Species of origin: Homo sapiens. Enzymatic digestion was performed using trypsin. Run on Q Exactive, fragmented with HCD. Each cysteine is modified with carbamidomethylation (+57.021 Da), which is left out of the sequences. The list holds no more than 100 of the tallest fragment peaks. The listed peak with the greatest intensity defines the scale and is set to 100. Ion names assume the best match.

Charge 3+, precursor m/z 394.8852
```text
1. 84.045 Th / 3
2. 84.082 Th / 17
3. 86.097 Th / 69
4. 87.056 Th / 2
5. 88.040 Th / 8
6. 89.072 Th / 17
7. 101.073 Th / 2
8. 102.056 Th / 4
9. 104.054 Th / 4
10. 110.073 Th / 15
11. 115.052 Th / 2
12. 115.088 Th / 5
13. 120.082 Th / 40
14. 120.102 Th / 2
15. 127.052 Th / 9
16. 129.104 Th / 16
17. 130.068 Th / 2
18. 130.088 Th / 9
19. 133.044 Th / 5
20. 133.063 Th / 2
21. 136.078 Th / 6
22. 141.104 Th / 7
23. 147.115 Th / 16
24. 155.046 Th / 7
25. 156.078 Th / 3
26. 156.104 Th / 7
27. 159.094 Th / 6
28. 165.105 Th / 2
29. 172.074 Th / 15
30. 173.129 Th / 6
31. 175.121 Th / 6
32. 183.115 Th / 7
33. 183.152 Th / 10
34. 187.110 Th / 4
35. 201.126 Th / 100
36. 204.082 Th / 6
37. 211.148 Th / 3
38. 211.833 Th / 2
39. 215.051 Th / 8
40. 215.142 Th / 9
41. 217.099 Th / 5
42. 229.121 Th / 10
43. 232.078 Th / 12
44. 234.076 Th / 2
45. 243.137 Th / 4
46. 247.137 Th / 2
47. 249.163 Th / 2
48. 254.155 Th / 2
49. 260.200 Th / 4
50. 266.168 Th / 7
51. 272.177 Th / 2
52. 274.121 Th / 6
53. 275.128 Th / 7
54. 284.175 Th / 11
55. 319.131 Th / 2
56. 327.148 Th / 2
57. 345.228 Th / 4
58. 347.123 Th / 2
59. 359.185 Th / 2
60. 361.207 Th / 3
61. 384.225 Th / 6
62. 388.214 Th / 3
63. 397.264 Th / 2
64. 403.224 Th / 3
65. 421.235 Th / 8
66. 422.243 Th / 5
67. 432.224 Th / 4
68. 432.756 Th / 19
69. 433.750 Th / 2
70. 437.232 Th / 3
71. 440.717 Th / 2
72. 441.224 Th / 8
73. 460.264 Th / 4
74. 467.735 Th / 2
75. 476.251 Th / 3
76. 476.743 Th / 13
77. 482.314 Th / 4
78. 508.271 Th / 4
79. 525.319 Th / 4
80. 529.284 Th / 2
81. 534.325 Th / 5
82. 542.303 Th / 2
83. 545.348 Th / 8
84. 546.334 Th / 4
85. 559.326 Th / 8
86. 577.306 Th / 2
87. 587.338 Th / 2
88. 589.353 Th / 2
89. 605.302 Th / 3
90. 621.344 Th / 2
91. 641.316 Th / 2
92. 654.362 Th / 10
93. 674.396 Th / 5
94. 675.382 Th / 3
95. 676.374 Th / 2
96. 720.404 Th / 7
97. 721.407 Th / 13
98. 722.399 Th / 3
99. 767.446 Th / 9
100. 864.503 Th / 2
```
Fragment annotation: y1+ at 147.12; y2+ at 260.20; y3+ at 397.26; y4+ at 525.32; y5+ at 654.36; y6+ at 767.45; y6++ at 384.23; y7+ at 864.50; y7++ at 432.76; b2+ at 172.07; b5+ at 529.28; y1-H2O+ at 129.10; y1-NH3+ at 130.09; b2-NH3+ at 155.05; Imm-E-H2O at 84.05; Imm-K-NH3 at 84.08; Imm-L/I at 86.10; Imm-N at 87.06; Imm-Q at 101.07; Imm-E at 102.06; Imm-H at 110.07; Imm-F at 120.08
Matches:
- GNFPLEQHLK (99%)
PTMs: none
Elemental formula: C54H83N15O15
Theoretical neutral mass: 1181.6193 Da
Error: +12.2 ppm
Source protein: Presequence protease, mitochondrial (PITRM1, Q5JRX3)
Organism: Homo sapiens
Neutral mass: 1181.634 Da